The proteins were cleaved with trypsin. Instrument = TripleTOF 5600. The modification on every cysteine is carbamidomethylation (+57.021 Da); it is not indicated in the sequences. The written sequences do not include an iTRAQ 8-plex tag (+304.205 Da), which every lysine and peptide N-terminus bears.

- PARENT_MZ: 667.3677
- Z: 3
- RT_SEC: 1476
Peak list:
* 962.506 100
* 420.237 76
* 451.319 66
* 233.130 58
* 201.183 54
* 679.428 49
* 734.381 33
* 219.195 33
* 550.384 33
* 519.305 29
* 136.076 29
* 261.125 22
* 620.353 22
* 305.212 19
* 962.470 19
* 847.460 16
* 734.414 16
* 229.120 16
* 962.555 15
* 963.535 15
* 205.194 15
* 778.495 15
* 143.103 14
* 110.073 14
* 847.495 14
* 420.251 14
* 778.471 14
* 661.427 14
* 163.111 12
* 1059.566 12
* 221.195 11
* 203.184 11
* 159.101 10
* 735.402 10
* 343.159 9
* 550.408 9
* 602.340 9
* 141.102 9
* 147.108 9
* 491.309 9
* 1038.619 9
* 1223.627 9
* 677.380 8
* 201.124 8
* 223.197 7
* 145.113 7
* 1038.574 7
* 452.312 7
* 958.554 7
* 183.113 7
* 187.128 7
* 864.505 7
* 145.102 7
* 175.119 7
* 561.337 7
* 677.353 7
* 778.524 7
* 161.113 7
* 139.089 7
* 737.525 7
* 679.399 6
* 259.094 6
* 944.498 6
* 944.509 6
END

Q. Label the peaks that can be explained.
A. 451.319 (y1), 550.384 (y2), 679.428 (y3), 778.495 (y4), 1038.619 (y6), 420.237 (b1), 519.305 (b2), 620.353 (b3), 677.380 (b4), 847.495 (b6), 962.506 (b7), 1059.566 (b8), 661.427 (y3-H2O), 602.340 (b3-H2O), 944.498 (b7-H2O), 491.309 (a2), 183.113 (VT-H2O internal), 201.124 (VT internal), 261.125 (PY internal), 343.159 (GGLD internal), 136.076 (Y immonium), 305.212 (intact tag)

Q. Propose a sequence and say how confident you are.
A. DVTGGLDPYVEVK (prob. 99%)